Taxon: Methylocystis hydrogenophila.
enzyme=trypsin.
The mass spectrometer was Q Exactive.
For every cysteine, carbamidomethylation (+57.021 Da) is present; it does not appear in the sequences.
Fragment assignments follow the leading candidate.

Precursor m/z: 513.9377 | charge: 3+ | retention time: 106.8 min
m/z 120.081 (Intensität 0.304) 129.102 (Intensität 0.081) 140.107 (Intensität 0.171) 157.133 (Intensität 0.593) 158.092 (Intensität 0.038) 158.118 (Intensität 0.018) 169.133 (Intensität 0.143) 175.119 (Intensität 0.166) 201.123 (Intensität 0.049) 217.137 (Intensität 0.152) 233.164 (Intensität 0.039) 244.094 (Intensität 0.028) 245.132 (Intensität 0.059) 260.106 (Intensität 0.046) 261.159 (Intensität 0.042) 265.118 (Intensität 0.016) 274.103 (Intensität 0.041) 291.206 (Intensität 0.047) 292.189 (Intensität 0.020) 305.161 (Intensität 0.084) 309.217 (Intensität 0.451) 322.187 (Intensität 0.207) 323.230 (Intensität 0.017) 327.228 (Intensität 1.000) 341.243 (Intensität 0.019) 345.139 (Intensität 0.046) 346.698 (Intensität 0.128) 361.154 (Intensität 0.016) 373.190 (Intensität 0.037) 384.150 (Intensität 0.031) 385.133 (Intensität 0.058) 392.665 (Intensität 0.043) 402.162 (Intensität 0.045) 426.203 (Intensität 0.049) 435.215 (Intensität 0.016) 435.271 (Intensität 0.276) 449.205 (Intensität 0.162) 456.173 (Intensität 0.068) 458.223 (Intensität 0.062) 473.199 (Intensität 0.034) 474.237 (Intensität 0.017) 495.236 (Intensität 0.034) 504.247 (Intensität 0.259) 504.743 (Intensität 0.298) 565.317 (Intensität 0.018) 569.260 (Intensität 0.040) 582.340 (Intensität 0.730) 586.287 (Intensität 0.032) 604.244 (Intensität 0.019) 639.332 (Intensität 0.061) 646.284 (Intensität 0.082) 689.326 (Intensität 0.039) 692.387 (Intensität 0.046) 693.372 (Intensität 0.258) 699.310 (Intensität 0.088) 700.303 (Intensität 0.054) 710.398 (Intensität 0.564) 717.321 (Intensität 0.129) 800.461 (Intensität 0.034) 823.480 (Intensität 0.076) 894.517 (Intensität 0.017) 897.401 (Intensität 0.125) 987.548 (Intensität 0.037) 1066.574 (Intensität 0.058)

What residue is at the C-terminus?
R (arginine).

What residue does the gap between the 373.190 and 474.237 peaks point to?
The step is 101.047; threonine (T) has residue mass 101.048 and matches it.

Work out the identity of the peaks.
120.08 → imm(F)
158.09 → y1-NH3
175.12 → y1
217.14 → a2
233.16 → FL-CO internal
244.09 → GDA internal
245.13 → b2
260.11 → MQ internal
261.16 → FL internal
274.10 → TGD internal
305.16 → y2-NH3
322.19 → y2
345.14 → TGDA internal
361.15 → MQT internal
373.19 → b3
402.16 → QTGD internal
435.27 → y3
474.24 → b4
565.32 → y4-NH3
582.34 → y4
639.33 → y11-H2O^2
646.28 → b6
689.33 → a7
693.37 → y5-NH3
699.31 → b7-H2O
700.30 → b7-NH3
710.40 → y5
717.32 → b7
823.48 → y6
894.52 → y7
1066.57 → y9

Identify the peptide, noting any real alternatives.
IMQTGDALQFLFR
Confidence: very high

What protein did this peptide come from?
Enoyl-CoA hydratase (fadB_1, A0A9W6GX55, Methylocystis echinoides), residues 170 to 182 (shared; other genes: 1).

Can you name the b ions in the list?
b2, b3, b4, b6 and b7.